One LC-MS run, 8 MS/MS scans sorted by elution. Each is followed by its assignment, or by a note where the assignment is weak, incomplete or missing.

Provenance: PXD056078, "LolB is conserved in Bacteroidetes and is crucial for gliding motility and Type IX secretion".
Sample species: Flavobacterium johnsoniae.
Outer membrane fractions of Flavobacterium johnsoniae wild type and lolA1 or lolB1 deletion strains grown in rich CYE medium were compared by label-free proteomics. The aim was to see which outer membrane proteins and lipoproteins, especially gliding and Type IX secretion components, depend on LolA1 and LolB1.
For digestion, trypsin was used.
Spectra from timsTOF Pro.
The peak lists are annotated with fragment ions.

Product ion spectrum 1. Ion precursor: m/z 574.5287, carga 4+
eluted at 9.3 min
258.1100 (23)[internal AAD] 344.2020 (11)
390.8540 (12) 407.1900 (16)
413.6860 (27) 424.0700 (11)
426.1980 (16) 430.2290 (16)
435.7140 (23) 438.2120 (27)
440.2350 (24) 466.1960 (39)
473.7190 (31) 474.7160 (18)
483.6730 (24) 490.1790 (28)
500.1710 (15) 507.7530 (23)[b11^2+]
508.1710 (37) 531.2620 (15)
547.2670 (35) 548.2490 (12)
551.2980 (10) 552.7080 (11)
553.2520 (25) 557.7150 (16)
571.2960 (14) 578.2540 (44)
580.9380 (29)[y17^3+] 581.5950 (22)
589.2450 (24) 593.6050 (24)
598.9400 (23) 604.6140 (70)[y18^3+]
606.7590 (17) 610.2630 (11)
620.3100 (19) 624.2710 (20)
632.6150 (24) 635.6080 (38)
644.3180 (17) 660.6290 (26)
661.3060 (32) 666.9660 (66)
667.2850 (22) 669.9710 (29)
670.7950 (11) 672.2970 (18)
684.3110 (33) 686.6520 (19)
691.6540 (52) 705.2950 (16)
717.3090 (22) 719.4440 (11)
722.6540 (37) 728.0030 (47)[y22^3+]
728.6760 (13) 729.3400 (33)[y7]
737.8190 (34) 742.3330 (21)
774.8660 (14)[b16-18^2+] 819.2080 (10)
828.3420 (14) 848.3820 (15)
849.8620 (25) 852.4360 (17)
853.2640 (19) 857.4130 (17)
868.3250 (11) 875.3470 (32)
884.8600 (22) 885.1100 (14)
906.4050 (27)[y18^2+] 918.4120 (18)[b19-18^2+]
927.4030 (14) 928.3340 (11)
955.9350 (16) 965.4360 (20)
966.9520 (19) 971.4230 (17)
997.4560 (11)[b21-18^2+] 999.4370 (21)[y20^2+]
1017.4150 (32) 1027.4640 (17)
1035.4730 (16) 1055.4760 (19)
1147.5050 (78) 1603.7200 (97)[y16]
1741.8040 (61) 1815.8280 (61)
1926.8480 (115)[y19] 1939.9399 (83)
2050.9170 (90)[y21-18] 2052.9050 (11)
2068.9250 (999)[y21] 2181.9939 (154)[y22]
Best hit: ILAADAHGAHGTAH(+57.02)GESAEASHK, probability 0.15; or ILAADAHGAH(+57.02)GTAHGESAEASHK, probability 0.15; or something else, probability 0.70

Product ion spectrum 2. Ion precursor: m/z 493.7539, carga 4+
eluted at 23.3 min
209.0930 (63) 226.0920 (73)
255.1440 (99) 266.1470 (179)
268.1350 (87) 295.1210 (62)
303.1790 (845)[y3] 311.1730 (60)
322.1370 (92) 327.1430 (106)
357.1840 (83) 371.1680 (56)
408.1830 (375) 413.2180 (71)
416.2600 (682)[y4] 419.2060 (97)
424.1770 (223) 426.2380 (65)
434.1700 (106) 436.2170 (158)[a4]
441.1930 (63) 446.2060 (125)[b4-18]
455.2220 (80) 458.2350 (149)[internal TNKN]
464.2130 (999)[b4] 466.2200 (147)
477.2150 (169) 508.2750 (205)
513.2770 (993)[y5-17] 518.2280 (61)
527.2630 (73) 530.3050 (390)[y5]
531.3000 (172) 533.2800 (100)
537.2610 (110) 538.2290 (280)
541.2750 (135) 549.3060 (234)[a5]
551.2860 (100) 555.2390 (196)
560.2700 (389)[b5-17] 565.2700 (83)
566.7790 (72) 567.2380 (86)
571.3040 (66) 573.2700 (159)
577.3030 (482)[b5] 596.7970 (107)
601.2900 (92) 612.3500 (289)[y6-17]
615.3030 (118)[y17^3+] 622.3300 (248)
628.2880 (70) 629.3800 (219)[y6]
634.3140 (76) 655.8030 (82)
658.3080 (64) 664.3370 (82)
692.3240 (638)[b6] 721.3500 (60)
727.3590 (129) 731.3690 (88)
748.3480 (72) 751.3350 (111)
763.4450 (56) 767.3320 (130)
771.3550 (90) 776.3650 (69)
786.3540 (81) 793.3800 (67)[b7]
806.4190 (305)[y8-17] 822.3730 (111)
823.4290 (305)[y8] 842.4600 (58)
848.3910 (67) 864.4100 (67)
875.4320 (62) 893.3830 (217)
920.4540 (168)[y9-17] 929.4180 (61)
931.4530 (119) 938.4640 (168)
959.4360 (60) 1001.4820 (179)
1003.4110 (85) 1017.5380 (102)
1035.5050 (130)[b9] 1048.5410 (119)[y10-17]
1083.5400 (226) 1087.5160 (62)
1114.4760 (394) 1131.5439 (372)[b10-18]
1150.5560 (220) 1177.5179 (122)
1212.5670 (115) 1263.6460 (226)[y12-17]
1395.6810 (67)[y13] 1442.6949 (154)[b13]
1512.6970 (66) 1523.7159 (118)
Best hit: KGDYLDTNKNPD(-18.01)VNLGAR, probability 0.85; or something else, probability 0.15
Chemical formula: C84H134N26O29
Monoisotopic mass: 1970.9810 Da
Error: +2.8 ppm
Protein's organism: Flavobacterium johnsoniae
Order taken from the database: G2-Y4, N8-K9, P11-D12, G16-R18

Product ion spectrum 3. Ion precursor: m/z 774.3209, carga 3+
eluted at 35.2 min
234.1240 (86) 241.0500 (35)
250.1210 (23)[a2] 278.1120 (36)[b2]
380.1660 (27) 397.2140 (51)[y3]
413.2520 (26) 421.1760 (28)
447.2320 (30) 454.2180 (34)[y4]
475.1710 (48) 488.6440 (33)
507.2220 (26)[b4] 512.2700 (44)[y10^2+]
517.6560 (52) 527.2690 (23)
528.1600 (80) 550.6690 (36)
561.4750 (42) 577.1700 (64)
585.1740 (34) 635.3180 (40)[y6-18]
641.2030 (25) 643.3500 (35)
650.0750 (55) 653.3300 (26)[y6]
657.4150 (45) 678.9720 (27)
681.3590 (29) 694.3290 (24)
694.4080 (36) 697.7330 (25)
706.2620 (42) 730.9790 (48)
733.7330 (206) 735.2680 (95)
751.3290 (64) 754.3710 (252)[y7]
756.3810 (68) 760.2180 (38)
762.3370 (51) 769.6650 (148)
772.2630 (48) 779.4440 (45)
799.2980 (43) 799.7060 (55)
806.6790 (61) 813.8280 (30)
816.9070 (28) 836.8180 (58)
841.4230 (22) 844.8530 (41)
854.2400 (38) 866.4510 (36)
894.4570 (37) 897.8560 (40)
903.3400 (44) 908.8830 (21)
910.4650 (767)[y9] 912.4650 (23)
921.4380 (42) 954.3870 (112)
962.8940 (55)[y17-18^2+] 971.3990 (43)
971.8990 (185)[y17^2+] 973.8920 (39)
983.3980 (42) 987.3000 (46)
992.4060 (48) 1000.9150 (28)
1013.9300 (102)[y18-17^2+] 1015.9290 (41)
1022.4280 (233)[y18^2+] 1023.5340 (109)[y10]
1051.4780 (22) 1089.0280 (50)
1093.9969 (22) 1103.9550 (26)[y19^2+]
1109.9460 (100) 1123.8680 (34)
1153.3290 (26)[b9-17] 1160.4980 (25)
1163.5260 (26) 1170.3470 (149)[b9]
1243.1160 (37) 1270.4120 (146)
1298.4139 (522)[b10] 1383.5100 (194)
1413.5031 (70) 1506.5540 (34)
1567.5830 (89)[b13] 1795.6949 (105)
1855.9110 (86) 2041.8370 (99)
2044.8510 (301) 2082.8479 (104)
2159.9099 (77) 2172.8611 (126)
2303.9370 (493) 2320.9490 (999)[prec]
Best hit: NYTQEYM(+15.99)ADQLGVTQAGYSK with a calcium ion in place of two protons (+37.947 Da); the site is not settled, probability 0.40; or something else, probability 0.60

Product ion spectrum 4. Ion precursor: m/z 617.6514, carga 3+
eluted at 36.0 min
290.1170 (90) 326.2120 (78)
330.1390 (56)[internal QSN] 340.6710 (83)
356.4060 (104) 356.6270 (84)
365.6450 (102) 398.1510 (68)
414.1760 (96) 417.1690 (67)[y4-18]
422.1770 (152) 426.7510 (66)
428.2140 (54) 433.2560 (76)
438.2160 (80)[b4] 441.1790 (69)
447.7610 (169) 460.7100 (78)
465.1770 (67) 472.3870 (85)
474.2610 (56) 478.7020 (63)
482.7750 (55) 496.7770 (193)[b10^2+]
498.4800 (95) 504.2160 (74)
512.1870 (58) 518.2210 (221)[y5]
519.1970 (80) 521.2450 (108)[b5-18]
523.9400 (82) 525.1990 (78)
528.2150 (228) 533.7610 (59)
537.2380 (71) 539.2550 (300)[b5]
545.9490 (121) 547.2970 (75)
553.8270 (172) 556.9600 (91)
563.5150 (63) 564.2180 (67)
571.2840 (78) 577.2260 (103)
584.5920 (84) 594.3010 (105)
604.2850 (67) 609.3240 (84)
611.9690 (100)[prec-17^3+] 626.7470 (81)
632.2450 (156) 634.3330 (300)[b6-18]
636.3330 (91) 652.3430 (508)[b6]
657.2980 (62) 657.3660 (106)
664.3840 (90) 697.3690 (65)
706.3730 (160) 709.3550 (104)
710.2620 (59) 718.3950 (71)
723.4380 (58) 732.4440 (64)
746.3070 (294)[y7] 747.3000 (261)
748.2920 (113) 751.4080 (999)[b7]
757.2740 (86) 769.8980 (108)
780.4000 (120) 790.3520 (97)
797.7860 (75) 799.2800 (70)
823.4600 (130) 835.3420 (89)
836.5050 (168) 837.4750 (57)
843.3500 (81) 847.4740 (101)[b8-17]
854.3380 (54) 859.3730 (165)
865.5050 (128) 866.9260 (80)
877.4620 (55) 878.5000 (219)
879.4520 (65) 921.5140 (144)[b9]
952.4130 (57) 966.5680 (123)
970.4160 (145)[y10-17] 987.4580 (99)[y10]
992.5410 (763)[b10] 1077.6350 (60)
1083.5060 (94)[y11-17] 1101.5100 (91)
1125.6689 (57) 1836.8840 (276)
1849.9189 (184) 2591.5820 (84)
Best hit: SNHVTIVLGAINNT(-18.01)QSNS, probability 0.35; or SNHVTIVLGAINNTQS(-18.01)NS, probability 0.25; or SNHVTIVLGAINNTQSNS(-18.01), probability 0.25; or something else, probability 0.15
Protein's organism: Flavobacterium johnsoniae

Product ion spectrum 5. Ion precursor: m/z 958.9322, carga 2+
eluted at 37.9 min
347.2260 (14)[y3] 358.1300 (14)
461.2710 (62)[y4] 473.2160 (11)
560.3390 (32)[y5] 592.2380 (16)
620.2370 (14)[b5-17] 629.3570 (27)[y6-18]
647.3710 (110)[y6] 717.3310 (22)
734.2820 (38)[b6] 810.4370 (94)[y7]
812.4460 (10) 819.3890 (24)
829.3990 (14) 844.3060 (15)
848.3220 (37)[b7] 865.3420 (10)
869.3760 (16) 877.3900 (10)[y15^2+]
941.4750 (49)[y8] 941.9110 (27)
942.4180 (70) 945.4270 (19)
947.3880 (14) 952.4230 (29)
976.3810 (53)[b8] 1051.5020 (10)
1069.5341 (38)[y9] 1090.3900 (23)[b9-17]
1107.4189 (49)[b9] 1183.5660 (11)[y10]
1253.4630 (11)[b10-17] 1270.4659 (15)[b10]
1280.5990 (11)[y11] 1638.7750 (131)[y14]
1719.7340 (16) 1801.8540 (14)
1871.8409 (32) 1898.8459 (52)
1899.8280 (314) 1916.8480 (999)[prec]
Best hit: YDPFNN(-17.03)NQMYSVNSIK, probability 0.40; or YDPFN(-17.03)NNQMYSVNSIK, probability 0.30; or something else, probability 0.30

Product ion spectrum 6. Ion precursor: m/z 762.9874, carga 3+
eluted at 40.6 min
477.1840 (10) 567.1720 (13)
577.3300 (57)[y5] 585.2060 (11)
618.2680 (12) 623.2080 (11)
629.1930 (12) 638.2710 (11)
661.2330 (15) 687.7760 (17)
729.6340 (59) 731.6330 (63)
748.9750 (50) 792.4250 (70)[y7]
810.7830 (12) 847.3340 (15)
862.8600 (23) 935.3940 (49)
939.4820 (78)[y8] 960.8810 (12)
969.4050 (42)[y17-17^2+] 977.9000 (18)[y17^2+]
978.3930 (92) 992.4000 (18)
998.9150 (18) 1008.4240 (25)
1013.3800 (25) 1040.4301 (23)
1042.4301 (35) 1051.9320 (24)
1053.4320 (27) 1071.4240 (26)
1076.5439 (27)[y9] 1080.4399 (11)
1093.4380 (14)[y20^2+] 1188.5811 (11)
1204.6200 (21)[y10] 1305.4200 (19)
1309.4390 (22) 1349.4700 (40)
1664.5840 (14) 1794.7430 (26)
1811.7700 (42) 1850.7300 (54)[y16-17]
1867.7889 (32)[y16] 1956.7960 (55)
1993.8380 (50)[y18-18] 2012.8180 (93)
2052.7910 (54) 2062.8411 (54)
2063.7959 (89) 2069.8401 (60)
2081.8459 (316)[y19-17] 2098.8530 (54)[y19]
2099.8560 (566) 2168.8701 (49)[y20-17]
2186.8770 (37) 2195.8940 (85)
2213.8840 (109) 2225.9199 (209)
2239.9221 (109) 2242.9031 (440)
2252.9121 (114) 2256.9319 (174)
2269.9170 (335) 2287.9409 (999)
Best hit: TSSGSGSGFFDQHFSQPFSVK with an iron(III) ion in place of three protons (+52.911 Da); the site is not settled, probability 0.40; or something else, probability 0.60

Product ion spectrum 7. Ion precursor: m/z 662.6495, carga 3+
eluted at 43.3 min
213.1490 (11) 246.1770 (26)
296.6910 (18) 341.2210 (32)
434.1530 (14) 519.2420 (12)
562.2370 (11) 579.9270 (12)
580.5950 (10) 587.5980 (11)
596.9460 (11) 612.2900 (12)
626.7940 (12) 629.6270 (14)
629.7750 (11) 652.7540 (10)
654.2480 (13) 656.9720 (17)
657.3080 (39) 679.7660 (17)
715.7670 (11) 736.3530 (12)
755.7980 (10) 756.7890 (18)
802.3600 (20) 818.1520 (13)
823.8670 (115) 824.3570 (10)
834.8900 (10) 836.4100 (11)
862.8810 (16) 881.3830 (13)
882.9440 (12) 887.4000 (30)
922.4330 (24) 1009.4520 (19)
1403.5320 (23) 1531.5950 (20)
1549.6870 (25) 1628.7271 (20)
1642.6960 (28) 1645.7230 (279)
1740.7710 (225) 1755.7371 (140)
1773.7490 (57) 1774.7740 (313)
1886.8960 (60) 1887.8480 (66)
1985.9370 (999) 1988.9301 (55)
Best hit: unassigned

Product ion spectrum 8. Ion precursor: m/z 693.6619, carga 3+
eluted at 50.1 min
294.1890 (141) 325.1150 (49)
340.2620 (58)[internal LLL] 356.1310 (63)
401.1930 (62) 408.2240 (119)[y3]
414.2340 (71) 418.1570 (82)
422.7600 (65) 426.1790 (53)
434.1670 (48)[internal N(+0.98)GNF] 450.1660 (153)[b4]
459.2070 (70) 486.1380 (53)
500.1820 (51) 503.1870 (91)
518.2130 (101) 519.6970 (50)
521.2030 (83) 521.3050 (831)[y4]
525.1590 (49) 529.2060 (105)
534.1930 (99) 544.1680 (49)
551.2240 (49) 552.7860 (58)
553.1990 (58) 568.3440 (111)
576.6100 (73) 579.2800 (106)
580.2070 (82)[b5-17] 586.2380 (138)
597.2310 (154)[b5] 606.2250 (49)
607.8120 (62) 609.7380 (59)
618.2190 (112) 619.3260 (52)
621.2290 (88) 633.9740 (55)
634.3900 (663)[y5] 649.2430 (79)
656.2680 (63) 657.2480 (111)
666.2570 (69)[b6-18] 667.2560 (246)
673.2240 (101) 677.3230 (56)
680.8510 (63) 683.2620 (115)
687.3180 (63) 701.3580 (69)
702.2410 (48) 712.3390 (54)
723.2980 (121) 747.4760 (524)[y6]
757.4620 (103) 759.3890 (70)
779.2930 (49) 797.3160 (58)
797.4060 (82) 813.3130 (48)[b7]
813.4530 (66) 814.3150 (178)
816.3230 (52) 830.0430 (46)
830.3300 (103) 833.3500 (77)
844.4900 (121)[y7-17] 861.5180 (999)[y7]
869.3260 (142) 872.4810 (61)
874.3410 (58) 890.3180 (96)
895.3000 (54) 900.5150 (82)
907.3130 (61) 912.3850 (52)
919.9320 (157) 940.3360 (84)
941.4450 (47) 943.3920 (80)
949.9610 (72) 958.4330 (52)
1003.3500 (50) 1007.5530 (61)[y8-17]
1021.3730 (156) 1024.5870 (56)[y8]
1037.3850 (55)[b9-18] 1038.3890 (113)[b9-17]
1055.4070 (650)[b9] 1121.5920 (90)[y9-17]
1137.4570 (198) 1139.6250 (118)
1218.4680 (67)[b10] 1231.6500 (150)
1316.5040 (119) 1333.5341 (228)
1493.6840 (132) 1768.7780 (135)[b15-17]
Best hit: YN(+0.98)GNFSEQNYNLLLNFK, probability 0.90
Chemical formula: C95H135N23O30
Monoisotopic mass: 2077.9745 Da
Error: -5.1 ppm
Protein's organism: Flavobacterium johnsoniae
Order taken from the database: Y1-N4, S6-E7, Q8-N9, N15-K17